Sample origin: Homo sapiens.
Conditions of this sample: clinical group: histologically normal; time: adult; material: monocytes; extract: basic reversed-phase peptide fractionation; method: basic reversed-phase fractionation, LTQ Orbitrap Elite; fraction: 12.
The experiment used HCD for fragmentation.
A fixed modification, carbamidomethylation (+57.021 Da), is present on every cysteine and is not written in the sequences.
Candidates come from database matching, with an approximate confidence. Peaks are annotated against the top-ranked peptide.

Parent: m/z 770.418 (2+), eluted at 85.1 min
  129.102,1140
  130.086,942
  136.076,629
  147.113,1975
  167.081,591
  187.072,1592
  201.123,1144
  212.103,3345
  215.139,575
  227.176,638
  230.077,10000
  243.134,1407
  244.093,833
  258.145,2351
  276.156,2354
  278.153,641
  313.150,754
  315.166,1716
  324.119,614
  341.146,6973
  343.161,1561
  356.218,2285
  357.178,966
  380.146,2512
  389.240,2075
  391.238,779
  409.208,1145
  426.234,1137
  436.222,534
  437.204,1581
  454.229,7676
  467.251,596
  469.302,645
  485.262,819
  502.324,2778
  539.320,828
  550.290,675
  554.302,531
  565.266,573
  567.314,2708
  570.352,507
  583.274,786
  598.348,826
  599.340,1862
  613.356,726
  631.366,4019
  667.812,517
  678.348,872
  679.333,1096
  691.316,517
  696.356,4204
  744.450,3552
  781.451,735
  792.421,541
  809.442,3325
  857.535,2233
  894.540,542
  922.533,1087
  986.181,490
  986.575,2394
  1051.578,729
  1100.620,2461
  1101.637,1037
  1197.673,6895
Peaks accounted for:
- 147.11: y1 +K
- 276.16: y2 +E
- 389.24: y3 +L
- 502.32: y4 +L
- 631.37: y5 +E
- 744.45: y6 +I
- 857.54: y7 +L
- 986.58: y8 +E
- 1100.62: y9 +N
- 1197.67: y10 +P
- 599.34: y10++
- 230.08: b2 +[Carbamyl]-AD
- 343.16: b3 +L
- 129.10: y1-H2O
- 130.09: y1-NH3
- 258.15: y2-H2O
- 613.36: y5-H2O
- 315.17: a3
- 212.10: internal PN
- 215.14: internal EL-CO
- 227.18: internal LI
- 243.13: internal EL
- 244.09: internal NE
- 341.15: internal PNE
- 356.22: internal ELI
- 357.18: internal NEL
- 454.23: internal LPNE
- 469.30: internal LIEL
- 485.26: internal ELIE
- 567.31: internal PNELI
- 696.36: internal PNELIE
Putative peptide: [Carbamyl]-ADLPNELIELLEK
Est. probability: 99%
PTMs: carbamylation on the N-terminus | Order taken from the database: A1-D2